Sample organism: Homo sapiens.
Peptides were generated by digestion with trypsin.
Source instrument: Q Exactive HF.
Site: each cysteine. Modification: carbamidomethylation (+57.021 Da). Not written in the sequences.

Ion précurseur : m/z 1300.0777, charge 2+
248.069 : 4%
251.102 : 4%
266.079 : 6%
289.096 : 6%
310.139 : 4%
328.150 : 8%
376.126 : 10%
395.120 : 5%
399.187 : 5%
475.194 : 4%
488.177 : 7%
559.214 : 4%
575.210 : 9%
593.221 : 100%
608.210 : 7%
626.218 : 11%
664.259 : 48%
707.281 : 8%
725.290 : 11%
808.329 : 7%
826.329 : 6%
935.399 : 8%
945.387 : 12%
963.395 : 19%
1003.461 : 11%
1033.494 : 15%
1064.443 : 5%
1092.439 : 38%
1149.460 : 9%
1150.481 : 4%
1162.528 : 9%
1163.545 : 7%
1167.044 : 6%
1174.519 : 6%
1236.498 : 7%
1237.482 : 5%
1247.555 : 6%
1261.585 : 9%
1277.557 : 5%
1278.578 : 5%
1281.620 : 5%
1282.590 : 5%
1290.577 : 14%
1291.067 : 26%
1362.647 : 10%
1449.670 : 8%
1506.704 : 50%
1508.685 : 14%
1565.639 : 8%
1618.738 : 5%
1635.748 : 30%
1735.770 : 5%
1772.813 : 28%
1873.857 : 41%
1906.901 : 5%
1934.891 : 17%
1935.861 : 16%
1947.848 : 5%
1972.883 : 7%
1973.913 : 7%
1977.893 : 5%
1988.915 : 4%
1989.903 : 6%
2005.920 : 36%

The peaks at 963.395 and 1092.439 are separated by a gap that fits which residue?
The gap amounts to 129.044; the matching residue is glutamate (E) at residue mass 129.043.

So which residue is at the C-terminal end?
That is serine (S).

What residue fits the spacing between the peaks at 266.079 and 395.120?
They sit 129.041 apart, and that matches glutamate (E) (residue mass 129.043).

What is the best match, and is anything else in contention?
SYSCQVTHEGSTVEK(+42.01)TVAPTECS
P(correct): 90%
Other possibilities: n/a

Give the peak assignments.
y_2-18 (248.069), b_2 (251.102), y_2 (266.079), int CQ (289.096), a_3 (310.139), int PTE (328.150), int SCQ (376.126), y_3 (395.120), int APTE (399.187), int SCQV (475.194), int PTEC (488.177), y_5-18 (575.210), y_5 (593.221), b_5-18 (608.210), b_5 (626.218), y_6 (664.259), b_6-18 (707.281), b_6 (725.290), b_7-18 (808.329), b_7 (826.329), a_8 (935.399), b_8-18 (945.387), b_8 (963.395), a_9 (1064.443), b_9 (1092.439), b_10 (1149.460), y_10 (1163.545), b_11 (1236.498), b_22(2+) (1247.555), p-18(2+) (1291.067), b_14 (1565.639), y_15-18 (1618.738), b_15 (1735.770), b_17 (1935.861), y_18 (1973.913), b_18-18 (1988.915), b_18-17 (1989.903)

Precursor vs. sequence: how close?
The theoretical value, m/z 1300.0680, yields a relative error of +7.5 ppm.